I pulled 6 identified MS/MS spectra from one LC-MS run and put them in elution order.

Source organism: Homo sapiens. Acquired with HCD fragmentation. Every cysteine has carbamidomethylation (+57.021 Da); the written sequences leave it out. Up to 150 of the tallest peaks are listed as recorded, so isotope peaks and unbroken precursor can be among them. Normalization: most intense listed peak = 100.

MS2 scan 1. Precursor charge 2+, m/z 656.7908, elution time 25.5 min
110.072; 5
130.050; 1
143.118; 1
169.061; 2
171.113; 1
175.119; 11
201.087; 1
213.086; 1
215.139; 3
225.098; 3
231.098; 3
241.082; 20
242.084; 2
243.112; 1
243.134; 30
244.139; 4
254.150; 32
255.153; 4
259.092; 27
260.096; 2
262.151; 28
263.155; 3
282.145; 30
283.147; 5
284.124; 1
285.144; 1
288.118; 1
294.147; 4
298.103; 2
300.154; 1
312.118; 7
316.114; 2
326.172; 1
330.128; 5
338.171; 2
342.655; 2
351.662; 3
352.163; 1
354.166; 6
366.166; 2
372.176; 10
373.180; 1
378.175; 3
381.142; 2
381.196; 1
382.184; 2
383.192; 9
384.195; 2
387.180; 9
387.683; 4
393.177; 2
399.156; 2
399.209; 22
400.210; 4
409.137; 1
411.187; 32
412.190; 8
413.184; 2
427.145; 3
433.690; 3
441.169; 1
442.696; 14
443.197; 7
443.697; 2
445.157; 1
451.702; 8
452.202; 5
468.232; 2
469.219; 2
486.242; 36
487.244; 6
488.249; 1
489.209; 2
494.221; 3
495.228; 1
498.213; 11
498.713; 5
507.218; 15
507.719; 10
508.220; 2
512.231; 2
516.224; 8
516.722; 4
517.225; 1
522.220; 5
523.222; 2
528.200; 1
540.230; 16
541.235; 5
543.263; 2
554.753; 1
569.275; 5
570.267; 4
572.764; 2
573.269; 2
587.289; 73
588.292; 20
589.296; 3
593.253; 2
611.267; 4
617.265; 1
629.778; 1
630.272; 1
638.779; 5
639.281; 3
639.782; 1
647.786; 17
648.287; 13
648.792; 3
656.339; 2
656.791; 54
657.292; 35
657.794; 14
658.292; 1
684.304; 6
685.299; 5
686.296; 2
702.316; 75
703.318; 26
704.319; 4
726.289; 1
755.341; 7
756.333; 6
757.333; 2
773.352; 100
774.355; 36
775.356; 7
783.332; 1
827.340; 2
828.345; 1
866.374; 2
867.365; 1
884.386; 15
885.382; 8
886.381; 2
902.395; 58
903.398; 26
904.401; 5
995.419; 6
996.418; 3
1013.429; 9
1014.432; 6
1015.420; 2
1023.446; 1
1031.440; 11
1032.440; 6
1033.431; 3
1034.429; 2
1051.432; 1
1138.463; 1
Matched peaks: 175.119 [y1 +R] | 262.151 [y2 +S] | 399.209 [y3 +H] | 486.242 [y4 +S] | 587.289 [y5 +T] | 702.316 [y6 +D] | 351.662 [y6++] | 773.352 [y7 +A] | 387.180 [y7++] | 902.395 [y8 +E] | 451.702 [y8++] | 1031.440 [y9 +E] | 516.224 [y9++] | 572.764 [y10++ +L] | 169.061 [b2 +(-17.03)-QG] | 282.145 [b3 +L] | 411.187 [b4 +E] | 540.230 [b5 +E] | 611.267 [b6 +A] | 726.289 [b7 +D] | 827.340 [b8 +T] | 1051.432 [b10 +SH] | 1138.463 [b11 +S] | 244.139 [y2-H2O] | 381.196 [y3-H2O] | 382.184 [y3-NH3] | 468.232 [y4-H2O] | 469.219 [y4-NH3] | 569.275 [y5-H2O] | 570.267 [y5-NH3] | 684.304 [y6-H2O] | 342.655 [y6-H2O++] | 755.341 [y7-H2O] | 756.333 [y7-NH3] | 378.175 [y7-H2O++] | 884.386 [y8-H2O] | 442.696 [y8-H2O++] | 1013.429 [y9-H2O] | 507.218 [y9-H2O++] | 393.177 [b4-H2O] | 522.220 [b5-H2O] | 593.253 [b6-H2O] | 254.150 [a3] | 383.192 [a4] | 512.231 [a5] | 647.786 [p-H2O++] | 656.791 [p++] | 143.118 [internal-GL-CO] | 171.113 [internal-GL] | 201.087 [internal-EA] | 215.139 [internal-LE-CO] | 225.098 [internal-SH] | 231.098 [internal-EE-CO] | 241.082 [internal-EE-H2O] | 243.134 [internal-LE] | 259.092 [internal-EE] | 288.118 [internal-ADT] | 298.103 [internal-EAD-H2O] | 300.154 [internal-GLE] | 312.118 [internal-EEA-H2O] | 316.114 [internal-EAD] | 330.128 [internal-EEA] | 354.166 [internal-LEE-H2O] | 372.176 [internal-LEE] | 445.157 [internal-EEAD] | 110.072 [immonium H] | 242.084 [internal-EE-H2O M+1] | 255.153 [a3 M+1] | 260.096 [internal-EE M+1] | 263.155 [y2 M+1] | 283.147 [b3 M+1] | 352.163 [y6++ M+1] | 373.180 [internal-LEE M+1] | 384.195 [a4 M+1] | 387.683 [y7++ M+1] | 400.210 [y3 M+1] | 412.190 [b4 M+1] | 443.197 [y8-H2O++ M+1] | 443.697 [y8-H2O++ M+2] | 452.202 [y8++ M+1] | 487.244 [y4 M+1] | 488.249 [y4 M+2] | 507.719 [y9-H2O++ M+1] | 508.220 [y9-H2O++ M+2] | 516.722 [y9++ M+1] | 517.225 [y9++ M+2] | 523.222 [b5-H2O M+1] | 541.235 [b5 M+1] | 573.269 [y10++ M+1] | 588.292 [y5 M+1] | 589.296 [y5 M+2] | 648.287 [p-H2O++ M+1] | 648.792 [p-H2O++ M+2] | 657.292 [p++ M+1] | 657.794 [p++ M+2] | 658.292 [p++ M+3] | 703.318 [y6 M+1] | 704.319 [y6 M+2] | 757.333 [y7-NH3 M+1] | 774.355 [y7 M+1] | 775.356 [y7 M+2] | 828.345 [b8 M+1] | 885.382 [y8-H2O M+1] | 886.381 [y8-H2O M+2] | 903.398 [y8 M+1] | 904.401 [y8 M+2] | 1014.432 [y9-H2O M+1] | 1032.440 [y9 M+1]
Peptide matches:
1. (-17.03)-QGLEEADTSHSR (confidence 99%)
Formula: C52H81N17O23
Precursor error: -1.6 ppm
Intensity explained: 93%
From protein: Nesprin-4 (SYNE4, Q8N205)
Position in protein: 286-297
Neutral mass: 1311.567 Da
Order not fixed by the main ion series: Q1-G2

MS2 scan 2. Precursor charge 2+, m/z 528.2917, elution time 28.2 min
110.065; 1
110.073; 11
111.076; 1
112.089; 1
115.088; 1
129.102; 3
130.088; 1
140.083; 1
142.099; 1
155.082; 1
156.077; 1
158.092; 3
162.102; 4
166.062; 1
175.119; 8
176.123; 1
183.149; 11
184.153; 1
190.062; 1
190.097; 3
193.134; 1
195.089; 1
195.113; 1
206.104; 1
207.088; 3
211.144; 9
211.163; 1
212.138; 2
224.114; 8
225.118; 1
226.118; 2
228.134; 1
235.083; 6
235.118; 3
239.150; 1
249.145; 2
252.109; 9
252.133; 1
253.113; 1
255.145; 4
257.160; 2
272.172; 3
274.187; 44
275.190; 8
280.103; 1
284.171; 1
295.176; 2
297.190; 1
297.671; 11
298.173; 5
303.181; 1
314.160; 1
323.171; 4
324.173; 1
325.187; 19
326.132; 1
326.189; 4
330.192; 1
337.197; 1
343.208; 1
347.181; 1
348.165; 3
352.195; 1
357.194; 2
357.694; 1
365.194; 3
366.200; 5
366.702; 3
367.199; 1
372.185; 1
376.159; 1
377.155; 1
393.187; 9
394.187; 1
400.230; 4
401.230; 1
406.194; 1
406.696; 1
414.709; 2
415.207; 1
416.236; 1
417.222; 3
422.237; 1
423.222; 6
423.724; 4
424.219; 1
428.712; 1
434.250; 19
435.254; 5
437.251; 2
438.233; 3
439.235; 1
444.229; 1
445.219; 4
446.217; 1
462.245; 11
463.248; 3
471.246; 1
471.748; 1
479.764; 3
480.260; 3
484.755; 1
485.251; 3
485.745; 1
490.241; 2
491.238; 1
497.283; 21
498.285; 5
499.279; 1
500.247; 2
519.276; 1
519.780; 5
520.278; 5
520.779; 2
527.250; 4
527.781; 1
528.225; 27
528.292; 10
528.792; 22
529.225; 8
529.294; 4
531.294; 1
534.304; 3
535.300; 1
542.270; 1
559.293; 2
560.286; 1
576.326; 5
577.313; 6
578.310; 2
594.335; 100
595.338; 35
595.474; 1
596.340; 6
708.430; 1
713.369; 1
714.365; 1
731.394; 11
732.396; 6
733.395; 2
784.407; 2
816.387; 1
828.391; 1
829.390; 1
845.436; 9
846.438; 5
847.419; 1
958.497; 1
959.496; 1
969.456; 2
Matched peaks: 175.119 [y1 +R] | 272.172 [y2 +P] | 343.208 [y3 +A] | 400.230 [y4 +G] | 497.283 [y5 +P] | 249.145 [y5++] | 594.335 [y6 +P] | 297.671 [y6++] | 731.394 [y7 +H] | 366.200 [y7++] | 845.436 [y8 +N] | 423.222 [y8++] | 479.764 [y9++ +L] | 211.144 [b2 +PL] | 325.187 [b3 +N] | 462.245 [b4 +H] | 559.293 [b5 +P] | 713.369 [b7 +PG] | 357.194 [b7++] | 784.407 [b8 +A] | 158.092 [y1-NH3] | 255.145 [y2-NH3] | 577.313 [y6-NH3] | 714.365 [y7-NH3] | 414.709 [y8-NH3++] | 471.246 [y9-NH3++] | 193.134 [b2-H2O] | 445.219 [b4-NH3] | 542.270 [b5-NH3] | 183.149 [a2] | 297.190 [a3] | 434.250 [a4] | 519.780 [p-NH3++] | 528.292 [p++] | 155.082 [internal-PG] | 195.113 [internal-PP] | 224.114 [internal-NH-CO] | 226.118 [internal-PGA] | 228.134 [internal-LN] | 235.118 [internal-HP] | 252.109 [internal-NH] | 252.133 [internal-PPG] | 323.171 [internal-PPGA] | 365.194 [internal-LNH] | 446.217 [internal-NHPP] | 110.073 [immonium H] | 111.076 [immonium H M+1] | 176.123 [y1 M+1] | 184.153 [a2 M+1] | 225.118 [internal-NH-CO M+1] | 253.113 [internal-NH M+1] | 298.173 [y6++ M+1] | 324.173 [internal-PPGA M+1] | 326.189 [b3 M+1] | 357.694 [b7++ M+1] | 366.702 [y7++ M+1] | 401.230 [y4 M+1] | 415.207 [y8-NH3++ M+1] | 423.724 [y8++ M+1] | 435.254 [a4 M+1] | 463.248 [b4 M+1] | 471.748 [y9-NH3++ M+1] | 498.285 [y5 M+1] | 520.278 [p-NH3++ M+1] | 520.779 [p-NH3++ M+2] | 595.338 [y6 M+1] | 596.340 [y6 M+2] | 732.396 [y7 M+1] | 733.395 [y7 M+2] | 846.438 [y8 M+1]
Peptide matches:
1. PLNHPPGAPR (confidence 99%)
Formula: C47H74N16O12
Precursor error: +1.5 ppm
Intensity explained: 66%
From protein: Nesprin-4 (SYNE4, Q8N205)
Position in protein: 15-24
Neutral mass: 1054.569 Da
Order not fixed by the main ion series: none

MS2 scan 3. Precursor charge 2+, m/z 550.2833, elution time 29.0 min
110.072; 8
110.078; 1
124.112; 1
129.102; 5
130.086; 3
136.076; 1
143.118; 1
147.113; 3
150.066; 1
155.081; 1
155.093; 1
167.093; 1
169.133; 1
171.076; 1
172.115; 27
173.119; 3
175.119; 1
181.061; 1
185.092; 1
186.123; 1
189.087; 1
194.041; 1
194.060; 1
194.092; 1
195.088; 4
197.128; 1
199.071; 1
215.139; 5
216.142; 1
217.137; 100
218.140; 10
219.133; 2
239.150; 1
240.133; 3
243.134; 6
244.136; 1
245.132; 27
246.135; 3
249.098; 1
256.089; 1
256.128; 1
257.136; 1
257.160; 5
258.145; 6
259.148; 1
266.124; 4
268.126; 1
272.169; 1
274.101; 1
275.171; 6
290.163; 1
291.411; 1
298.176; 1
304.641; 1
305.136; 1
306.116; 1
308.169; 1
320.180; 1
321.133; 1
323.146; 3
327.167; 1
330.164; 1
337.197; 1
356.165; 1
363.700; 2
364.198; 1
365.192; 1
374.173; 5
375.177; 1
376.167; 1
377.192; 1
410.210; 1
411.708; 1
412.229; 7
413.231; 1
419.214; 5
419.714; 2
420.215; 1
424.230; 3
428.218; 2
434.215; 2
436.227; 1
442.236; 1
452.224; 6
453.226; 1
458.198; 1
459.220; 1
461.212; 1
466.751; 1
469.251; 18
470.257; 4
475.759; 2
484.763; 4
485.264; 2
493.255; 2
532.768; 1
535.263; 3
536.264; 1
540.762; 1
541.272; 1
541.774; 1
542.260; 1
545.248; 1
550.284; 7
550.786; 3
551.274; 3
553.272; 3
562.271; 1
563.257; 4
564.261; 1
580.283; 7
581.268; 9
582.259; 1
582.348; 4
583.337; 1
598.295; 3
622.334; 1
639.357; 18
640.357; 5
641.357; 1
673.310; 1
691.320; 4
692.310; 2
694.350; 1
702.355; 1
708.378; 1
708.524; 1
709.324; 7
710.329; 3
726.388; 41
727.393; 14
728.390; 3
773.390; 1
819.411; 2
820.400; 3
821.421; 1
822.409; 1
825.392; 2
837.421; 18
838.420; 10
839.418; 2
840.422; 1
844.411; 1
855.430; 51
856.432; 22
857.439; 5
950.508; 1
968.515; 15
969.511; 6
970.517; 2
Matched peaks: 147.113 [y1 +K] | 275.171 [y2 +Q] | 412.229 [y3 +H] | 469.251 [y4 +G] | 639.357 [y6 +GL] | 320.180 [y6++] | 726.388 [y7 +S] | 363.700 [y7++] | 855.430 [y8 +E] | 428.218 [y8++] | 968.515 [y9 +L] | 484.763 [y9++] | 245.132 [b2 +ML] | 374.173 [b3 +E] | 825.392 [b8] | 129.102 [y1-H2O] | 130.086 [y1-NH3] | 257.160 [y2-H2O] | 258.145 [y2-NH3] | 452.224 [y4-NH3] | 622.334 [y6-NH3] | 708.378 [y7-H2O] | 837.421 [y8-H2O] | 419.214 [y8-H2O++] | 950.508 [y9-H2O] | 475.759 [y9-H2O++] | 356.165 [b3-H2O] | 217.137 [a2] | 541.272 [p-H2O++] | 550.284 [p++] | 167.093 [internal-GH-CO] | 195.088 [internal-GH] | 215.139 [internal-LE-CO] | 243.134 [internal-LE] | 266.124 [internal-HQ] | 274.101 [internal-ESG] | 308.169 [internal-LGH] | 323.146 [internal-GHQ] | 330.164 [internal-LES] | 365.192 [internal-GLGH] | 436.227 [internal-LGHQ] | 110.072 [immonium H] | 216.142 [internal-LE-CO M+1] | 218.140 [a2 M+1] | 244.136 [internal-LE M+1] | 246.135 [b2 M+1] | 259.148 [y2-NH3 M+1] | 364.198 [y7++ M+1] | 375.177 [b3 M+1] | 413.231 [y3 M+1] | 419.714 [y8-H2O++ M+1] | 420.215 [y8-H2O++ M+2] | 453.226 [y4-NH3 M+1] | 470.257 [y4 M+1] | 485.264 [y9++ M+1] | 541.774 [p-H2O++ M+1] | 550.786 [p++ M+1] | 640.357 [y6 M+1] | 641.357 [y6 M+2] | 727.393 [y7 M+1] | 728.390 [y7 M+2] | 838.420 [y8-H2O M+1] | 839.418 [y8-H2O M+2] | 840.422 [y8-H2O M+3] | 856.432 [y8 M+1] | 857.439 [y8 M+2] | 969.511 [y9 M+1] | 970.517 [y9 M+2]
Peptide matches:
1. MLESGLGHQK (confidence 99%)
Formula: C46H78N14O15S
Precursor error: +2.6 ppm
Intensity explained: 78%
From protein: Nesprin-4 (SYNE4, Q8N205)
Position in protein: 300-309
Neutral mass: 1098.552 Da
Order not fixed by the main ion series: G5-L6

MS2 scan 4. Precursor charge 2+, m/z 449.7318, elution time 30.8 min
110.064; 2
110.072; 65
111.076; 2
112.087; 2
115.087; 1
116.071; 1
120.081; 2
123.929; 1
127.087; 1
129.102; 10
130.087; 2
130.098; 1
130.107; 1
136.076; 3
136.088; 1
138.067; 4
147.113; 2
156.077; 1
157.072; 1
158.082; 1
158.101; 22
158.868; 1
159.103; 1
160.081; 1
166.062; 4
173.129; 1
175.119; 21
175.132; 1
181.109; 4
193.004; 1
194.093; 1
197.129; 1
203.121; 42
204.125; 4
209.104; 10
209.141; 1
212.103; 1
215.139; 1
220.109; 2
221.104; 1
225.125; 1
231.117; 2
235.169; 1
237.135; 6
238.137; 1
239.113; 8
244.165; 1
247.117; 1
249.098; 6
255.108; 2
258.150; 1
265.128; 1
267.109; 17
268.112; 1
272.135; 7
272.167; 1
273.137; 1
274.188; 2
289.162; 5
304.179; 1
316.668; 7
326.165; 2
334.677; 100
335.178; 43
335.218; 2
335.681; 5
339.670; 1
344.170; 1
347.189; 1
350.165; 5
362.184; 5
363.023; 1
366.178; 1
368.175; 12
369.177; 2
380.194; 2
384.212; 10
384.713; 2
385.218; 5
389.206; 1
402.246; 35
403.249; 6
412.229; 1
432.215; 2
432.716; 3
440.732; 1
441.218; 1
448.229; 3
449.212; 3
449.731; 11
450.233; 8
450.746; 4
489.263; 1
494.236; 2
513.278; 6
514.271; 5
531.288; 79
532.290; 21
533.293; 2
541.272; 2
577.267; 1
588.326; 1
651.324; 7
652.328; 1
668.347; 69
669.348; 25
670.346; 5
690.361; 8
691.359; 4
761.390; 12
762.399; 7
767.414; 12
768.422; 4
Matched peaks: 175.119 [y1 +R] | 289.162 [y2 +N] | 402.246 [y3 +L] | 531.288 [y4 +E] | 668.347 [y5 +H] | 334.677 [y5++] | 767.414 [y6 +V] | 384.212 [y6++] | 231.117 [b2 +MV] | 368.175 [b3 +H] | 272.135 [y2-NH3] | 513.278 [y4-H2O] | 651.324 [y5-NH3] | 326.165 [y5-NH3++] | 350.165 [b3-H2O] | 203.121 [a2] | 441.218 [p-NH3++] | 449.731 [p++] | 209.141 [internal-VH-CO] | 237.135 [internal-VH] | 239.113 [internal-HE-CO] | 249.098 [internal-HE-H2O] | 267.109 [internal-HE] | 362.184 [internal-HEL-H2O] | 366.178 [internal-VHE] | 380.194 [internal-HEL] | 494.236 [internal-HELN] | 110.072 [immonium H] | 112.087 [immonium R-NH3] | 111.076 [immonium H M+1] | 204.125 [a2 M+1] | 238.137 [internal-VH M+1] | 268.112 [internal-HE M+1] | 273.137 [y2-NH3 M+1] | 335.178 [y5++ M+1] | 335.681 [y5++ M+2] | 369.177 [b3 M+1] | 384.713 [y6++ M+1] | 403.249 [y3 M+1] | 450.233 [p++ M+1] | 532.290 [y4 M+1] | 533.293 [y4 M+2] | 652.328 [y5-NH3 M+1] | 669.348 [y5 M+1] | 670.346 [y5 M+2] | 768.422 [y6 M+1]
Peptide matches:
1. MVHELNR (confidence 99%)
Formula: C37H63N13O11S
Precursor error: -0.0 ppm
Intensity explained: 79%
Neutral mass: 897.449 Da
Order not fixed by the main ion series: none

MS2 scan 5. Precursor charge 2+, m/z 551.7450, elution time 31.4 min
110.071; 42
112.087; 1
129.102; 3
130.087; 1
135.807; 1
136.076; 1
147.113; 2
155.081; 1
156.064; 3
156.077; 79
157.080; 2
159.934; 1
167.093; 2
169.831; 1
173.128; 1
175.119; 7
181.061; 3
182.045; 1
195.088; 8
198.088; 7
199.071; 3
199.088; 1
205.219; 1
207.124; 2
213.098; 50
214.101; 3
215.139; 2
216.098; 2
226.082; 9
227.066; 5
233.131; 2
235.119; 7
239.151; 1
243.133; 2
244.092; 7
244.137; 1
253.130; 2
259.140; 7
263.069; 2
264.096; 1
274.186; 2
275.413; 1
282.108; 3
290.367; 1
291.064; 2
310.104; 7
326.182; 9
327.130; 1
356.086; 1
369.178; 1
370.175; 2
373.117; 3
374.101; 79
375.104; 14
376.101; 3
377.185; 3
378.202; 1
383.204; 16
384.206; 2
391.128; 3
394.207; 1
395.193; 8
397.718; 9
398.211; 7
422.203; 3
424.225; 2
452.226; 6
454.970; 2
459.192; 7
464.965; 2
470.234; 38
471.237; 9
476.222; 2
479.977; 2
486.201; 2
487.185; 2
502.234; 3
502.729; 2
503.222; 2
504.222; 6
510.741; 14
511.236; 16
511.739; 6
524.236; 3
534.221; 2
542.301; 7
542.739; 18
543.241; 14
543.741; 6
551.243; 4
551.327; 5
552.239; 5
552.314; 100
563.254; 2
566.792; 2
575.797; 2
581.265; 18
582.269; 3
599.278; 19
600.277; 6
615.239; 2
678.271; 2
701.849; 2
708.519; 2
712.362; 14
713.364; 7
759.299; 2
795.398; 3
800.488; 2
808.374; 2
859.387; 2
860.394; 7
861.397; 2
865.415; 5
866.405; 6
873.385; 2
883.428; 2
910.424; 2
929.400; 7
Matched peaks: 156.077 [y1 +H] | 213.098 [y2 +G] | 326.182 [y3 +L] | 383.204 [y4 +G] | 470.234 [y5 +S] | 599.278 [y6 +E] | 712.362 [y7 +L] | 244.092 [b2 +QD] | 391.128 [b3 +M(+15.99)] | 195.088 [y2-H2O] | 452.226 [y5-H2O] | 581.265 [y6-H2O] | 795.398 [y8-CH4SO] | 910.424 [y9-CH4SO] | 226.082 [b2-H2O] | 227.066 [b2-NH3] | 327.130 [b3-CH4SO] | 373.117 [b3-H2O] | 374.101 [b3-NH3] | 486.201 [b4-H2O] | 487.185 [b4-NH3] | 615.239 [b5-H2O] | 759.299 [b7-H2O] | 929.400 [b9-H2O] | 216.098 [a2] | 542.739 [p-H2O++] | 215.139 [internal-LE-CO] | 243.133 [internal-LE] | 263.069 [internal-DM(+15.99)] | 110.071 [immonium H] | 157.080 [y1 M+1] | 214.101 [y2 M+1] | 375.104 [b3-NH3 M+1] | 384.206 [y4 M+1] | 471.237 [y5 M+1] | 543.241 [p-H2O++ M+1] | 543.741 [p-H2O++ M+2] | 582.269 [y6-H2O M+1] | 600.277 [y6 M+1] | 713.364 [y7 M+1]
Peptide matches:
1. QDM(+15.99)LESGLGH (confidence 99%)
Formula: C44H71N13O18S
Precursor error: -0.6 ppm
Intensity explained: 59%
From protein: Nesprin-4 (SYNE4, Q8N205)
Position in protein: 298-307
Neutral mass: 1101.475 Da
Order not fixed by the main ion series: Q1-D2

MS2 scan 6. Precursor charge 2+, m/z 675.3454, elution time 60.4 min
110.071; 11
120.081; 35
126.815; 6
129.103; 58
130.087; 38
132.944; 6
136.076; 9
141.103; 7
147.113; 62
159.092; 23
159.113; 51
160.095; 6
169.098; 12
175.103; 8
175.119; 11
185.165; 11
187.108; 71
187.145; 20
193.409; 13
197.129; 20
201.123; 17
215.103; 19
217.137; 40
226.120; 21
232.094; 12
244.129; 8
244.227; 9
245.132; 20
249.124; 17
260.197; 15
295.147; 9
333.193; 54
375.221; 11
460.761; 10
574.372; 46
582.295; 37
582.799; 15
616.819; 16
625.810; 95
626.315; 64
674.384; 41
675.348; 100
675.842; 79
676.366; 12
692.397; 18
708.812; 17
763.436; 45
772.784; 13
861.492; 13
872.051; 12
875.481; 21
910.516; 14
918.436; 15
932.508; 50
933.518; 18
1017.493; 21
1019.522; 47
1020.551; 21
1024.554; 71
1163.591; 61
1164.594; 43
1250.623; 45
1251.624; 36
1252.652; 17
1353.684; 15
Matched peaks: 147.113 [y1 +K] | 333.193 [y2 +W] | 574.372 [y4 +KL] | 875.481 [y6 +WD] | 932.508 [y7 +G] | 1019.522 [y8 +S] | 1163.591 [y10 +GS] | 582.295 [y10++] | 1250.623 [y11 +S] | 625.810 [y11++] | 187.108 [b2 +VS] | 244.129 [b3 +G] | 1017.493 [b10] | 129.103 [y1-H2O] | 130.087 [y1-NH3] | 616.819 [y11-H2O++] | 169.098 [b2-H2O] | 226.120 [b3-H2O] | 159.113 [a2] | 675.348 [p++] | 232.094 [internal-SGS] | 159.092 [immonium W] | 160.095 [immonium W M+1] | 582.799 [y10++ M+1] | 626.315 [y11++ M+1] | 933.518 [y7 M+1] | 1164.594 [y10 M+1] | 1251.624 [y11 M+1]
Peptide matches:
1. VSGSSGWDKLWK (confidence 99%)
Formula: C62H92N16O18
Precursor error: -1.0 ppm
Intensity explained: 61%
From protein: Histamine N-methyltransferase (HNMT, P50135)
Position in protein: 173-184
Neutral mass: 1348.676 Da
Order not fixed by the main ion series: W7-D8, K9-L10